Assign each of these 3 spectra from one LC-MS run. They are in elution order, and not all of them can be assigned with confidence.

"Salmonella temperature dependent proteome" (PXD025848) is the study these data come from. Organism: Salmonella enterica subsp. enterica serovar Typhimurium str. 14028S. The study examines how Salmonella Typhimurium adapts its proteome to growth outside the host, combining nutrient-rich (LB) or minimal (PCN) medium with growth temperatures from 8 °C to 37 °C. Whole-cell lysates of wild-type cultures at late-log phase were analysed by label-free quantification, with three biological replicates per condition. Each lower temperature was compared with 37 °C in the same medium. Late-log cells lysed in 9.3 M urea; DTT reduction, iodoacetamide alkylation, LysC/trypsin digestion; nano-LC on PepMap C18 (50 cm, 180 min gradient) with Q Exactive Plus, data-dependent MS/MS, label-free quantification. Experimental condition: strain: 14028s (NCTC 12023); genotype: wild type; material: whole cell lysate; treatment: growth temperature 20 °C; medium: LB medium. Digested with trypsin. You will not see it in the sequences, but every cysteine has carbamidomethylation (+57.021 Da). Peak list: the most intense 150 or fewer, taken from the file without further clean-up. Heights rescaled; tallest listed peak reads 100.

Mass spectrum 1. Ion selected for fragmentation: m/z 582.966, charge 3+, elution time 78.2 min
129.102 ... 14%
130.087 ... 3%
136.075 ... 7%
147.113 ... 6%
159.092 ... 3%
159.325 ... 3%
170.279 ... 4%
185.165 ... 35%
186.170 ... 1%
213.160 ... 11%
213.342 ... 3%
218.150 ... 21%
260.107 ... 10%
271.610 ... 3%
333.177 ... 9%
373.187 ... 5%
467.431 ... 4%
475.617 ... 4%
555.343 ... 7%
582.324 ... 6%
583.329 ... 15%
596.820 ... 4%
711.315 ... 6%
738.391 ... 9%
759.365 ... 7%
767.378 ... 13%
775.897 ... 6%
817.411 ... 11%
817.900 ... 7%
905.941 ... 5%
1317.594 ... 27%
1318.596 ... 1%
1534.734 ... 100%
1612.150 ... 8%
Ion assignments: 147.11 y1 +K, 218.15 y2 +A, 333.18 y3 +N[+0.9840], 1534.73 y12, 817.41 y13++ +V, 213.16 b2 +IV, 129.10 y1-H2O, 130.09 y1-NH3, 759.37 y12-NH3++, 185.17 a2, 136.08 immonium Y, 159.09 immonium W, 186.17 a2 isotope
Call: IVLERNPQYWDN[+0.9840]AK
Match probability: 0.90
Chemical formula: C79H119N21O24 | Bond coverage: 5 of 13 | Order not shown by the fragments: L3-D11

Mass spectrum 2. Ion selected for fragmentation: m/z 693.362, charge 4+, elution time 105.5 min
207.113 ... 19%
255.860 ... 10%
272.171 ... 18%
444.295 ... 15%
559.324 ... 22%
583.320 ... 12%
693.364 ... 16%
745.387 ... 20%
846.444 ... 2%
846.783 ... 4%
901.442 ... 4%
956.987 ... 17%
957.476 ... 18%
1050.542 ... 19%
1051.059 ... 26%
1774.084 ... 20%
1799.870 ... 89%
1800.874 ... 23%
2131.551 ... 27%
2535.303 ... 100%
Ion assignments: 444.30 y4, 559.32 y5 +N[+0.9840], 745.39 y7 +DA, 1050.54 y20++, 1799.87 b17, 956.99 b18++ +L, 207.11 a2, 693.36 precursor++++, 1800.87 b17 isotope
Call: AYGIEHPDEGVALRGSFLIDAN[+0.9840]GIVR
Match probability: 0.60

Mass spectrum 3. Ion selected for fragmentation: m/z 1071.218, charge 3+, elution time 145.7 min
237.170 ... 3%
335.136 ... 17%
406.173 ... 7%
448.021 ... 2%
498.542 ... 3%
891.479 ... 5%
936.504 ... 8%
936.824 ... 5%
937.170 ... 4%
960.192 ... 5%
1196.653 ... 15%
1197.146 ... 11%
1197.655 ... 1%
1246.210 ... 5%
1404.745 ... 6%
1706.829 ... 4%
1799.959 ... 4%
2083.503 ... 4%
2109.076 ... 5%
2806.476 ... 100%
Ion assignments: 1196.65 y22++, 2806.48 y26, 335.14 b2 +[+43.0058]-QY, 406.17 b3 +A, 1706.83 b15, 1197.15 y22++ isotope, 1197.66 y22++ 2nd isotope
Call: [+43.0058]-QYAPMSVAQQSLVLFAAERGYLADVELAK
Match probability: 0.40